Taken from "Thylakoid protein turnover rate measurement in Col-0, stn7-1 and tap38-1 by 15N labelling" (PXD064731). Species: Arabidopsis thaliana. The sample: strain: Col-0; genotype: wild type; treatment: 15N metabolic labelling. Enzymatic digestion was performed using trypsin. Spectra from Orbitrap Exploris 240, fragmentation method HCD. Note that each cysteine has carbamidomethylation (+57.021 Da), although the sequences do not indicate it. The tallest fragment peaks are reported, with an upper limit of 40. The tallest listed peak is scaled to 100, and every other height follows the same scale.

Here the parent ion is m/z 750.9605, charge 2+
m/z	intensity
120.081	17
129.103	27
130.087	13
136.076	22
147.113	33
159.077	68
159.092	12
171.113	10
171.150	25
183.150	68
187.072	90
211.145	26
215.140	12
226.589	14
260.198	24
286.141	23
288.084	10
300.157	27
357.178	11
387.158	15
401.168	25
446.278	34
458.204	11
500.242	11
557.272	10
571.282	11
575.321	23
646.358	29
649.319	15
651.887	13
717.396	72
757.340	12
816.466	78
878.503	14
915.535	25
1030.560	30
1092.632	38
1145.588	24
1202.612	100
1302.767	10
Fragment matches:
  147.113 y1+
  260.198 y2+
  878.503 y7+
  1092.632 y9+
  1302.767 y11+
  651.887 y11++
  129.103 y1-H2O+
  130.087 y1-NH3+
  171.150 a2+
  136.076 immonium Y
Shortlist:
#1 VVPITLDQVYLLK (highly likely, 90%)
Formula: C72H121N15O19
Calculated mass: 1499.8963 Da
Precursor mass error: +6.7 ppm
Bond coverage: 5 of 12
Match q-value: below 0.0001
Source protein: Protein TIC 22, chloroplastic (TIC22, Q9SZB2)
Species: Arabidopsis thaliana
Residues whose order the peaks leave open: P3-I4, T5-L6, D7-L11